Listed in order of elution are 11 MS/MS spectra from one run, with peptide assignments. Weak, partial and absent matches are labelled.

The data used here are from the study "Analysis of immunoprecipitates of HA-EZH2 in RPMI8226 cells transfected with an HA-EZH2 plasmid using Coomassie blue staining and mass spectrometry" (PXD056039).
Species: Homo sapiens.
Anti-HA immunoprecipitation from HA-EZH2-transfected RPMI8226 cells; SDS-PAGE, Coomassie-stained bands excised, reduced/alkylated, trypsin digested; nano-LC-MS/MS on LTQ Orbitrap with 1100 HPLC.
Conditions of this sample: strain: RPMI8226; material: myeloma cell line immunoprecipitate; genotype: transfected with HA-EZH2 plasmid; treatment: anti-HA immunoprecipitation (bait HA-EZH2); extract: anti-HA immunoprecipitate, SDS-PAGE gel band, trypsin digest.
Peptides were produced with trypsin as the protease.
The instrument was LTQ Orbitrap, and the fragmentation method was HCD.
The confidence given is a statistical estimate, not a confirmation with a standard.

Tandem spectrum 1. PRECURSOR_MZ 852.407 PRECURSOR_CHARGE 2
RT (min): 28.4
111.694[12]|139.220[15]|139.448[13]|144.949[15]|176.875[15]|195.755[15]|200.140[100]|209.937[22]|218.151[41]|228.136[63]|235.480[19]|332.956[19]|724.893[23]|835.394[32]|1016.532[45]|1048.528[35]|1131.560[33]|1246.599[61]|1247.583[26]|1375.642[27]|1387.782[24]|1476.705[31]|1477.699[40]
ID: NLTEDN[+0.9840]SQNQDLIAK - 75%; NLTEDNSQN[+0.9840]QDLIAK - 5%; something unlisted - 20%
Fragment matches (first sequence):
111.694[12] ?|139.220[15] ?|139.448[13] ?|144.949[15] ?|176.875[15] ?|195.755[15] ?|200.140[100] a2+|209.937[22] ?|218.151[41] y2+|228.136[63] b2+|235.480[19] ?|332.956[19] ?|724.893[23] ?|835.394[32] ?|1016.532[45] ?|1048.528[35] ?|1131.560[33] y10+|1246.599[61] y11+|1247.583[26] ?|1375.642[27] y12+|1387.782[24] ?|1476.705[31] y13+|1477.699[40] y13+ iso1

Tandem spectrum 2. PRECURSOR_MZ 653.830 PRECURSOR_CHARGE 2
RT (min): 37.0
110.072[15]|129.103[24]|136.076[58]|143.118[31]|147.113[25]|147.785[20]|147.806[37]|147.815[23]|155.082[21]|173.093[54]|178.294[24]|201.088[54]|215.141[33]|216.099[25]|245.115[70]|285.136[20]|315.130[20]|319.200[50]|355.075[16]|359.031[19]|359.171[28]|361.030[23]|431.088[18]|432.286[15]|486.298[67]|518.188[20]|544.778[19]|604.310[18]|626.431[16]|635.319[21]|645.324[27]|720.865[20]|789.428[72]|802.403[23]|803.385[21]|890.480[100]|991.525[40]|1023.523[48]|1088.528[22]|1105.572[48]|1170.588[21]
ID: AENTTGNWLTAK selected as M+1 - 90%
Fragment matches:
110.072[15] ?|129.103[24] y1-H2O+|136.076[58] ?|143.118[31] ?|147.113[25] y1+|147.785[20] ?|147.806[37] ?|147.815[23] ?|155.082[21] ?|173.093[54] a2+|178.294[24] ?|201.088[54] b2+|215.141[33] ?|216.099[25] ?|245.115[70] ?|285.136[20] ?|315.130[20] b3+|319.200[50] y3+|355.075[16] ?|359.031[19] ?|359.171[28] ?|361.030[23] ?|431.088[18] ?|432.286[15] y4+|486.298[67] ?|518.188[20] ?|544.778[19] y10-NH3++|604.310[18] ?|626.431[16] ?|635.319[21] ?|645.324[27] ?|720.865[20] ?|789.428[72] y7+|802.403[23] ?|803.385[21] ?|890.480[100] y8+|991.525[40] y9+|1023.523[48] ?|1088.528[22] y10-NH3+|1105.572[48] y10+|1170.588[21] ?

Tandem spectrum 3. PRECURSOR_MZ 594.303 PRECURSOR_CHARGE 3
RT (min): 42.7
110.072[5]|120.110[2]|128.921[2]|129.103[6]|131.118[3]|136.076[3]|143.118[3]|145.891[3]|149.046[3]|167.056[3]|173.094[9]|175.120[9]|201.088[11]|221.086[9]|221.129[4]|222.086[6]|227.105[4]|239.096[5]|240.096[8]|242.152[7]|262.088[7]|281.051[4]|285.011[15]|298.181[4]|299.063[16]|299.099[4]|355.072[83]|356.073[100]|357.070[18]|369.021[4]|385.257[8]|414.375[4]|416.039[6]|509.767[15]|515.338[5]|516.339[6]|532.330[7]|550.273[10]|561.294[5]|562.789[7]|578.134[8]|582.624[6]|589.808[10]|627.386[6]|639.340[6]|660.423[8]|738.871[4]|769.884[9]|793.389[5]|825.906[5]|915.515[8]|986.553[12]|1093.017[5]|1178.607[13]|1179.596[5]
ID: IQNM[+15.9949]VGSC[+57.0215]DVKFPIR selected as M+1 - 99%
Fragment matches:
110.072[5] ?|120.110[2] ?|128.921[2] ?|129.103[6] ?|131.118[3] ?|136.076[3] ?|143.118[3] ?|145.891[3] ?|149.046[3] ?|167.056[3] ?|173.094[9] ?|175.120[9] y1+|201.088[11] ?|221.086[9] ?|221.129[4] ?|222.086[6] ?|227.105[4] ?|239.096[5] ?|240.096[8] ?|242.152[7] b2+|262.088[7] ?|281.051[4] ?|285.011[15] ?|298.181[4] ?|299.063[16] ?|299.099[4] ?|355.072[83] ?|356.073[100] ?|357.070[18] ?|369.021[4] ?|385.257[8] y3+|414.375[4] ?|416.039[6] ?|509.767[15] ?|515.338[5] ?|516.339[6] ?|532.330[7] y4+|550.273[10] ?|561.294[5] y9++|562.789[7] ?|578.134[8] ?|582.624[6] ?|589.808[10] y10++|627.386[6] ?|639.340[6] y11++|660.423[8] y5+|738.871[4] ?|769.884[9] y13++|793.389[5] ?|825.906[5] ?|915.515[8] ?|986.553[12] ?|1093.017[5] ?|1178.607[13] y10+|1179.596[5] ?

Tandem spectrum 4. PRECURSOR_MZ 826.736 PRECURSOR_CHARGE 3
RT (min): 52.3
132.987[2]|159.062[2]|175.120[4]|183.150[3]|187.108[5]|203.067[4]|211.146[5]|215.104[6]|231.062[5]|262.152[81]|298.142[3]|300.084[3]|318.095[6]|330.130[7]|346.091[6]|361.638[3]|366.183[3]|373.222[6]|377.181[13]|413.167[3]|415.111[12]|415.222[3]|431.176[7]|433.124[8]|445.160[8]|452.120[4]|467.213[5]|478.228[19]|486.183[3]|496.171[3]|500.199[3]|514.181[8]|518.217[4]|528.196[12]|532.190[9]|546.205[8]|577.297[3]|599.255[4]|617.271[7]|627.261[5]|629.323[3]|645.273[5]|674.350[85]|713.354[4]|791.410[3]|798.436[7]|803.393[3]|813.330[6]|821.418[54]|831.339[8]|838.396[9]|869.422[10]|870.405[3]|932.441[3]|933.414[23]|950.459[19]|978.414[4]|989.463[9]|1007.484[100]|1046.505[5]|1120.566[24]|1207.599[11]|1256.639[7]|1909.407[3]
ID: MGNQPPGGVPGTQPLLPNSM[+15.9949]DPTR selected as M+1 - 90%
Fragment matches:
132.987[2] ?|159.062[2] ?|175.120[4] y1+|183.150[3] ?|187.108[5] ?|203.067[4] ?|211.146[5] ?|215.104[6] ?|231.062[5] ?|262.152[81] ?|298.142[3] ?|300.084[3] ?|318.095[6] ?|330.130[7] ?|346.091[6] ?|361.638[3] ?|366.183[3] ?|373.222[6] y3+|377.181[13] ?|413.167[3] b4-H2O+|415.111[12] ?|415.222[3] ?|431.176[7] b4+|433.124[8] ?|445.160[8] ?|452.120[4] ?|467.213[5] y8++|478.228[19] ?|486.183[3] ?|496.171[3] ?|500.199[3] ?|514.181[8] ?|518.217[4] ?|528.196[12] ?|532.190[9] ?|546.205[8] ?|577.297[3] ?|599.255[4] ?|617.271[7] y5-H2O+|627.261[5] ?|629.323[3] ?|645.273[5] ?|674.350[85] ?|713.354[4] ?|791.410[3] ?|798.436[7] ?|803.393[3] ?|813.330[6] ?|821.418[54] ?|831.339[8] ?|838.396[9] b9+|869.422[10] y8-CH4SO+|870.405[3] ?|932.441[3] ?|933.414[23] y8+|950.459[19] ?|978.414[4] ?|989.463[9] ?|1007.484[100] ?|1046.505[5] y9+|1120.566[24] ?|1207.599[11] ?|1256.639[7] y11+|1909.407[3] ?

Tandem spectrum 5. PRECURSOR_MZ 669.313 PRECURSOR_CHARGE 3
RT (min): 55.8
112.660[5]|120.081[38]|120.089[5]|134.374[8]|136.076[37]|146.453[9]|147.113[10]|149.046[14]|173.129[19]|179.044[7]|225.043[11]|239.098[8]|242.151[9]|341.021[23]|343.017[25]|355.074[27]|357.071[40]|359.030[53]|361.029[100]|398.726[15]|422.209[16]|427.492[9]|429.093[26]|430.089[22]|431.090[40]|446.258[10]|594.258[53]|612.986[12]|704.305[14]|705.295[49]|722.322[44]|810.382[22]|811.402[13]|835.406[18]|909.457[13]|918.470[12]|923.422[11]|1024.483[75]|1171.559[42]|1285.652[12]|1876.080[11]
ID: YYRPTEVDFLQGDC[+71.0371]TK - 75%; something unlisted - 25%
Fragment matches:
112.660[5] ?|120.081[38] F immonium|120.089[5] ?|134.374[8] ?|136.076[37] Y immonium|146.453[9] ?|147.113[10] y1+|149.046[14] ?|173.129[19] ?|179.044[7] ?|225.043[11] ?|239.098[8] ?|242.151[9] internal LQ|341.021[23] ?|343.017[25] ?|355.074[27] ?|357.071[40] ?|359.030[53] ?|361.029[100] ?|398.726[15] ?|422.209[16] y3+|427.492[9] ?|429.093[26] ?|430.089[22] ?|431.090[40] ?|446.258[10] ?|594.258[53] y5+|612.986[12] ?|704.305[14] y6-H2O+|705.295[49] y6-NH3+|722.322[44] y6+|810.382[22] b6+|811.402[13] ?|835.406[18] y7+|909.457[13] b7+|918.470[12] ?|923.422[11] ?|1024.483[75] b8+|1171.559[42] b9+|1285.652[12] ?|1876.080[11] ?

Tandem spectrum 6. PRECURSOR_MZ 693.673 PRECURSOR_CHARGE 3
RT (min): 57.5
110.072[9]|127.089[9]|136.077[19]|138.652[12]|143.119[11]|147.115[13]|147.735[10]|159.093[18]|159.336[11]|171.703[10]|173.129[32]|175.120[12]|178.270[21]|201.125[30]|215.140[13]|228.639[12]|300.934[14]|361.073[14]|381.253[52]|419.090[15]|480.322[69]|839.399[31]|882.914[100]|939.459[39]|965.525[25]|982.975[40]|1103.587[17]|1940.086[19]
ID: LSISSDNMQHAYWELKR selected as M+1 - 90%
Fragment matches:
110.072[9] H immonium|127.089[9] ?|136.077[19] Y immonium|138.652[12] ?|143.119[11] ?|147.115[13] ?|147.735[10] ?|159.093[18] W immonium|159.336[11] ?|171.703[10] ?|173.129[32] a2+|175.120[12] y1+|178.270[21] ?|201.125[30] b2+|215.140[13] ?|228.639[12] ?|300.934[14] ?|361.073[14] ?|381.253[52] ?|419.090[15] ?|480.322[69] ?|839.399[31] y13++|882.914[100] y14++|939.459[39] y15++|965.525[25] y7+|982.975[40] y16++|1103.587[17] ?|1940.086[19] ?

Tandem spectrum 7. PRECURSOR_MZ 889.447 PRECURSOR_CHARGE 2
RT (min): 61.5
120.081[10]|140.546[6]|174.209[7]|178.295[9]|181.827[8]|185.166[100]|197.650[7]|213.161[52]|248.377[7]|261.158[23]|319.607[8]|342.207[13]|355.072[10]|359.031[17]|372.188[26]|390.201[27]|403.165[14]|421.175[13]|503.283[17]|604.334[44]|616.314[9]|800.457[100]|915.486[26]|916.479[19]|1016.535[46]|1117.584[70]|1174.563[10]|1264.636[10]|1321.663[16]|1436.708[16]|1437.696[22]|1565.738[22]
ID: LVES[+27.9949]GFTTDPVTIENK - 90%
Fragment matches:
120.081[10] F immonium|140.546[6] ?|174.209[7] ?|178.295[9] ?|181.827[8] ?|185.166[100] a2+|197.650[7] ?|213.161[52] b2+|248.377[7] ?|261.158[23] y2+|319.607[8] ?|342.207[13] b3+|355.072[10] ?|359.031[17] ?|372.188[26] y3-H2O+|390.201[27] y3+|403.165[14] ?|421.175[13] internal S[+27.9949]GFT|503.283[17] y4+|604.334[44] y5+|616.314[9] ?|800.457[100] y7+|915.486[26] y8+|916.479[19] ?|1016.535[46] y9+|1117.584[70] y10+|1174.563[10] b11+|1264.636[10] y11+|1321.663[16] y12+|1436.708[16] y13+|1437.696[22] ?|1565.738[22] y14+

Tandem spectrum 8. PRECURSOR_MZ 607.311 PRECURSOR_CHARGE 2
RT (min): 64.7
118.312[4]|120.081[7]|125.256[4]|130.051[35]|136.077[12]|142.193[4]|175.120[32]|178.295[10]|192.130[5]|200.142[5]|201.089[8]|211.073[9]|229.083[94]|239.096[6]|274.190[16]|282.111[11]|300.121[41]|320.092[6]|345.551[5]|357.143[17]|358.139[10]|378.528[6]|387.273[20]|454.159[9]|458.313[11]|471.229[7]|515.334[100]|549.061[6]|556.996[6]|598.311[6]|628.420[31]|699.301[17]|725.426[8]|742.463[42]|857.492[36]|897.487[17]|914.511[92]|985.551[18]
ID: [+27.9949]-AEAGDNLGALVR - 90%
Fragment matches:
118.312[4] ?|120.081[7] ?|125.256[4] ?|130.051[35] ?|136.077[12] ?|142.193[4] ?|175.120[32] y1+|178.295[10] ?|192.130[5] ?|200.142[5] ?|201.089[8] a2+|211.073[9] b2-H2O+|229.083[94] b2+|239.096[6] ?|274.190[16] y2+|282.111[11] b3-H2O+|300.121[41] b3+|320.092[6] ?|345.551[5] ?|357.143[17] b4+|358.139[10] internal AGDN|378.528[6] ?|387.273[20] y3+|454.159[9] b5-H2O+|458.313[11] y4+|471.229[7] ?|515.334[100] y5+|549.061[6] ?|556.996[6] ?|598.311[6] precursor-H2O++|628.420[31] y6+|699.301[17] b7+|725.426[8] ?|742.463[42] y7+|857.492[36] y8+|897.487[17] y9-NH3+|914.511[92] y9+|985.551[18] y10+

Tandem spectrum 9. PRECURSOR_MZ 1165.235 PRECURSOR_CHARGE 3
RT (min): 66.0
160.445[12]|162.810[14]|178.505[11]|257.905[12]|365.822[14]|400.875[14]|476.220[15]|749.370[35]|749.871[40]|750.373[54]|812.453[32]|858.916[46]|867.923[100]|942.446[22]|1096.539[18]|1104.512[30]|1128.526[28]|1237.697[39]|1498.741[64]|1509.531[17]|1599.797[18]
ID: LQALKEEPQTVPEM[+15.9949]PGETPPLSPIDMESQER selected as M+1 - 50%; LQALKEEPQTVPEMP[+15.9949]GETPPLSPIDMESQER selected as M+1 - 5%; something unlisted - 45%
Fragment matches (first sequence):
160.445[12] ?|162.810[14] ?|178.505[11] ?|257.905[12] ?|365.822[14] ?|400.875[14] ?|476.220[15] ?|749.370[35] ?|749.871[40] y13++|750.373[54] y13++ iso1|812.453[32] b7+|858.916[46] ?|867.923[100] ?|942.446[22] ?|1096.539[18] ?|1104.512[30] y9+|1128.526[28] y20++|1237.697[39] b11+|1498.741[64] y13+|1509.531[17] ?|1599.797[18] y14+

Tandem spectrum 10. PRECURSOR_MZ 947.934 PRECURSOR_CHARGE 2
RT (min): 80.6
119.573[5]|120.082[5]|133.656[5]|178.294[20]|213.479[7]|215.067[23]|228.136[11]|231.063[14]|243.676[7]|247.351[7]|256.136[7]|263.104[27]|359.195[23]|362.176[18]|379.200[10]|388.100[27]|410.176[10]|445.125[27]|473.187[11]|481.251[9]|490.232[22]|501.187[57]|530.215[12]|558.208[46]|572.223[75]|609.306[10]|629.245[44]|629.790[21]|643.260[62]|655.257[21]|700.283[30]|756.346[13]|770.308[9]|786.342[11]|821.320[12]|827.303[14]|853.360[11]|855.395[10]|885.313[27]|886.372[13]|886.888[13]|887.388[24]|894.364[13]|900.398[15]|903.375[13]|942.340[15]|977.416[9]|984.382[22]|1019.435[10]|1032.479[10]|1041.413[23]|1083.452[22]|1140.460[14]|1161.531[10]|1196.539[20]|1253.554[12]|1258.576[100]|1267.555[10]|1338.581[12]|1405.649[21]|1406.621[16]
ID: FDVQFPENNW[+31.9898]INPDK - 85%; something unlisted - 15%
Fragment matches:
119.573[5] ?|120.082[5] F immonium|133.656[5] ?|178.294[20] ?|213.479[7] ?|215.067[23] ?|228.136[11] ?|231.063[14] ?|243.676[7] ?|247.351[7] ?|256.136[7] ?|263.104[27] b2+|359.195[23] y3+|362.176[18] b3+|379.200[10] ?|388.100[27] ?|410.176[10] ?|445.125[27] ?|473.187[11] ?|481.251[9] ?|490.232[22] b4+|501.187[57] ?|530.215[12] ?|558.208[46] ?|572.223[75] ?|609.306[10] ?|629.245[44] ?|629.790[21] y10++|643.260[62] ?|655.257[21] ?|700.283[30] ?|756.346[13] ?|770.308[9] ?|786.342[11] internal PENNW[+31.9898]I|821.320[12] ?|827.303[14] ?|853.360[11] ?|855.395[10] ?|885.313[27] ?|886.372[13] ?|886.888[13] ?|887.388[24] ?|894.364[13] ?|900.398[15] ?|903.375[13] ?|942.340[15] ?|977.416[9] ?|984.382[22] ?|1019.435[10] ?|1032.479[10] y8+|1041.413[23] ?|1083.452[22] ?|1140.460[14] ?|1161.531[10] y9+|1196.539[20] ?|1253.554[12] ?|1258.576[100] y10+|1267.555[10] ?|1338.581[12] ?|1405.649[21] y11+|1406.621[16] ?

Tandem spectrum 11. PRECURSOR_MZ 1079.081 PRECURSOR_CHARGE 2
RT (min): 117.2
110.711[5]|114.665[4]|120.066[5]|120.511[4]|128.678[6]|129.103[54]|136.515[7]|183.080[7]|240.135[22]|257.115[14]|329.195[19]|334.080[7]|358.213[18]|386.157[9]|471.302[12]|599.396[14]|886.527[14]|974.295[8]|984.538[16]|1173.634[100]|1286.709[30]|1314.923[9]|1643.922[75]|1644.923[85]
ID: [+27.9949]-DLEKPFLLPVEAVYSVPGR - 25%; something unlisted - 75%
Fragment matches:
110.711[5] ?|114.665[4] ?|120.066[5] ?|120.511[4] ?|128.678[6] ?|129.103[54] ?|136.515[7] ?|183.080[7] ?|240.135[22] ?|257.115[14] b2+|329.195[19] y3+|334.080[7] ?|358.213[18] internal PFL|386.157[9] b3+|471.302[12] internal PFLL|599.396[14] ?|886.527[14] y16++|974.295[8] ?|984.538[16] b8+|1173.634[100] y11+|1286.709[30] y12+|1314.923[9] ?|1643.922[75] y15+|1644.923[85] y15+ iso1